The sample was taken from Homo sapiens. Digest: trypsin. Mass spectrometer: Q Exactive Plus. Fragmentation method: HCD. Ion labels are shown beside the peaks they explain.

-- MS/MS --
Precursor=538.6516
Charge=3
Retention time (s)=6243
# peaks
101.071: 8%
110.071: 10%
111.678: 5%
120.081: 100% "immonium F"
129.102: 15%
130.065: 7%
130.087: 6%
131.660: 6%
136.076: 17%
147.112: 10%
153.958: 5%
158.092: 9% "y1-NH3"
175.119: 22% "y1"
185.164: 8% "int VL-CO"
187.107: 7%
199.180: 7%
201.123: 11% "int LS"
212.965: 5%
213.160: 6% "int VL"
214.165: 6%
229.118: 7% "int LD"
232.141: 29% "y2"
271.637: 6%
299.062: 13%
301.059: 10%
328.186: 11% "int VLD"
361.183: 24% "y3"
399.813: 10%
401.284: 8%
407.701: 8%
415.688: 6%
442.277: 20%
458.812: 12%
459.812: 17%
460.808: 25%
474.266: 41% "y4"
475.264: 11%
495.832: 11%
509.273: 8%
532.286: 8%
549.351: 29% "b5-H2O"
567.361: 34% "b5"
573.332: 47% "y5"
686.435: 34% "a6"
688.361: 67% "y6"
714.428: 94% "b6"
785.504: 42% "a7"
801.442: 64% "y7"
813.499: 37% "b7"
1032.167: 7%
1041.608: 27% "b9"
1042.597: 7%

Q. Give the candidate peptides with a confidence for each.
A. RLPLSFVLDVLEGR (prob. 99%)